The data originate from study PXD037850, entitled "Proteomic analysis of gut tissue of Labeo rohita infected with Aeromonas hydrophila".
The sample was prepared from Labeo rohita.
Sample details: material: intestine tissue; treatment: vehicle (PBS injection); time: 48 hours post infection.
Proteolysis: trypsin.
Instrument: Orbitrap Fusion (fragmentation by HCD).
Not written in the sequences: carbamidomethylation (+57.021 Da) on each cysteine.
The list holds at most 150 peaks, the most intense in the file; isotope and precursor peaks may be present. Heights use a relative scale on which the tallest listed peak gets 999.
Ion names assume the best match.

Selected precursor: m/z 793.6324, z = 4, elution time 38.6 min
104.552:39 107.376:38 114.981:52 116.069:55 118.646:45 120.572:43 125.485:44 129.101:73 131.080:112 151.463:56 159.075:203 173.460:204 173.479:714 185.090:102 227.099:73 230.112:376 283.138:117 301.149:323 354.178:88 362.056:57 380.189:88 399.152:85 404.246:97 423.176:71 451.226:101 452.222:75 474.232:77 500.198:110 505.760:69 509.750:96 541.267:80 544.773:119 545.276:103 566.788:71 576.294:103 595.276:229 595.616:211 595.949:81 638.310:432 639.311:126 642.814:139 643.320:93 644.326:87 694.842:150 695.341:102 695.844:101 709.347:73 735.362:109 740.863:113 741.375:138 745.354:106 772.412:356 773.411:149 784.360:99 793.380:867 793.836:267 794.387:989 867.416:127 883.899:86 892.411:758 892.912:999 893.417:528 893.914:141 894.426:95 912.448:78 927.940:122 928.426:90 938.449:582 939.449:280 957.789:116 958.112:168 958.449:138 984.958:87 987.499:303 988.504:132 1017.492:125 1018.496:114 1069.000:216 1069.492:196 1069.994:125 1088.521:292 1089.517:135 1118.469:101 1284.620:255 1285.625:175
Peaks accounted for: 404.246 = y3, 576.294 = y5, 772.412 = y7, 987.499 = y10, 1284.620 = y13, 642.814 = y13^2, 892.411 = y18^2, 595.276 = y18^3, 927.940 = y19^2, 984.958 = y20^2, 1069.000 = y22^2, 745.354 = y23^3, 957.789 = y29^3, 159.075 = b2, 230.112 = b3, 301.149 = b4, 867.416 = b9, 938.449 = b10, 566.788 = b12^2, 694.842 = b15^2, 129.101 = y1-18, 883.899 = y18-17^2, 283.138 = b4-18, 380.189 = b5-18, 735.362 = b8-17, 1017.492 = b11-18, 509.750 = b11-17^2, 131.080 = a2, 227.099 = internal PE, 451.226 = internal PPANA, 500.198 = internal PEGDT, 638.310 = internal PPKEDA, 595.616 = y18^3 M+1, 595.949 = y18^3 M+2, 639.311 = internal PPKEDA M+1, 643.320 = y13^2 M+1, 695.341 = b15^2 M+1, 695.844 = b15^2 M+2, 773.411 = y7 M+1, 892.912 = y18^2 M+1, 893.417 = y18^2 M+2, 893.914 = y18^2 M+3, 939.449 = b10 M+1, 988.504 = y10 M+1, 1018.496 = b11-18 M+1, 1285.625 = y13 M+1
What it could be:
- SAAAPPKEDAPPANAPEGDTPAEGSAPVGDKEK (fairly high)
Mods: none
Formula: C134H211N37O52
Theoretical neutral mass: 3170.5004 Da
Explained intensity: 60%
Bonds covered: 15 of 32
Neutral mass: 3170.500 Da